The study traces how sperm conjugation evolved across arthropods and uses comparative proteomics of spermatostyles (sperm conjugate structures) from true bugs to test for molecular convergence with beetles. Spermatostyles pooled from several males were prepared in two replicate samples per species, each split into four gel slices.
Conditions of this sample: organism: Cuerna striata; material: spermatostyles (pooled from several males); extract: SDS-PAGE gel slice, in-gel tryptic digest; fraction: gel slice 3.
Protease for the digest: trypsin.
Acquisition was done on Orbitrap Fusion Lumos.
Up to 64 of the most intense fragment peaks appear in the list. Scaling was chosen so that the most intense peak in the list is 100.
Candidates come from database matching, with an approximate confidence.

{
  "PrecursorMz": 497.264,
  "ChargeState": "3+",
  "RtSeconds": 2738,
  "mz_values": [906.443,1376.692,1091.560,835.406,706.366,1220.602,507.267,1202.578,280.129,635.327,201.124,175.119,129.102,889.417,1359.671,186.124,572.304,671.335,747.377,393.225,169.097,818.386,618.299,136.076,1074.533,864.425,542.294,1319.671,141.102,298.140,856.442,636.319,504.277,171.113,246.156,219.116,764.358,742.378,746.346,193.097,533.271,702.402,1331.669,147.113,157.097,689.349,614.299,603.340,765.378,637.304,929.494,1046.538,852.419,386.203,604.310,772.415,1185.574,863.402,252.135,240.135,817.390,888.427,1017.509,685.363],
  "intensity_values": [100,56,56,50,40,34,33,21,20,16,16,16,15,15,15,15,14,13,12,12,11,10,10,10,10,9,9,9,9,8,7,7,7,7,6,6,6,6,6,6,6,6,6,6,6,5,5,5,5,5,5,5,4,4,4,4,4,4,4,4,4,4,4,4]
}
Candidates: {"IGVEK[Carbamidomethyl]AEAQNFAR": 0.60, "[Carbamidomethyl]-IGVEKAEAQNFAR": 0.20, "IGVE[Carbamidomethyl]KAEAQNFAR": 0.10}
Protein: Cytosol aminopeptidase (g.22067, A0A1B6F8M8)
Identified fragments (best match):
- internal-GV-CO, 129.102
- internal-GV, 157.097
- b2, 171.113
- y1, 175.119
- y2, 246.156
- internal-EK[Carbamidomethyl]A, 386.203
- y3, 393.225
- y4, 507.267
- b11-NH3^2+, 614.299
- y5-NH3, 618.299
- y5, 635.327
- y6, 706.366
- y7-H2O, 817.390
- y7-NH3, 818.386
- y7, 835.406
- y8-H2O, 888.427
- y8-NH3, 889.417
- y8, 906.443
- y9-NH3, 1074.533
- y9, 1091.560
- y10, 1220.602
- y11, 1319.671
- y12-NH3, 1359.671
- y12, 1376.692